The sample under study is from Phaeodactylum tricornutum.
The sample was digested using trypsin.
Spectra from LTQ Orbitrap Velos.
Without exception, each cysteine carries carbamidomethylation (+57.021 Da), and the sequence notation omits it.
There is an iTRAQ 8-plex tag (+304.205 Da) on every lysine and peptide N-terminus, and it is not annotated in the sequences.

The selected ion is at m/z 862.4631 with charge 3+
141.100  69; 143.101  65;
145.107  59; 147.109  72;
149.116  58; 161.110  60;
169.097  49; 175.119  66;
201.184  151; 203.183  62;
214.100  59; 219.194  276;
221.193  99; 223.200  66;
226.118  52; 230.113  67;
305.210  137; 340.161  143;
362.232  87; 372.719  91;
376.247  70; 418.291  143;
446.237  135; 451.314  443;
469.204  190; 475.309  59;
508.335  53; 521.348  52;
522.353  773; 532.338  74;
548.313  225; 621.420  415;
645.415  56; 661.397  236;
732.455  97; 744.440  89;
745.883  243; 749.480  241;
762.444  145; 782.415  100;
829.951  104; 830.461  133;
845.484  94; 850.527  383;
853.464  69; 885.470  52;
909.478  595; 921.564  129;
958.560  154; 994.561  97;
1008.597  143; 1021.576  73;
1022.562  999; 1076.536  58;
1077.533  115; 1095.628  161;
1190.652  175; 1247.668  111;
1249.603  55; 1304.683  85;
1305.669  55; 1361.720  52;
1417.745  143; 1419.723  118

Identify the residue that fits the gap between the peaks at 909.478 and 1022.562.
The spacing of 113.084 matches leucine or isoleucine (L/I), whose residue mass is 113.084.

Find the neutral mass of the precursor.
2584.367 Da, found by subtracting 1.00728 from the m/z and multiplying the difference by 3.

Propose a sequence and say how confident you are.
GWLTM[+15.9949]LPAGNESSATQVAK [99%]

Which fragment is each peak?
[(1022.562, "b6"), (522.353, "y2"), (909.478, "b5"), (451.314, "y1"), (621.420, "y3"), (850.527, "y5"), (749.480, "y4"), (661.397, "b3"), (548.313, "b2"), (469.204, "internal-PAGNE"), (1190.652, "b8"), (1095.628, "y8"), (958.560, "b6-CH4SO"), (762.444, "b4"), (1008.597, "y7"), (340.161, "internal-PAGN"), (305.210, "tag ion"), (921.564, "y6"), (1247.668, "b9"), (829.951, "y14-H2O(2+)"), (782.415, "y13(2+)"), (994.561, "a6"), (732.455, "y4-NH3"), (845.484, "b5-CH4SO"), (362.232, "b1"), (141.100, "internal-PA-CO"), (230.113, "internal-TQ"), (1361.720, "b10"), (226.118, "internal-PAG"), (169.097, "internal-PA")]

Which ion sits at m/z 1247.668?
m/z 1247.668 = b9; the first 9 residues (GWLTMLPAG), charge 1+.

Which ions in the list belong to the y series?
y1, y2, y3, y4, y5, y6, y7, y8 and y13.

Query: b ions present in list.
b1, b2, b3, b4, b5, b6, b8, b9 and b10.

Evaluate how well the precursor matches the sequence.
Using the theoretical m/z of 862.4666, one obtains an error of -4.1 ppm.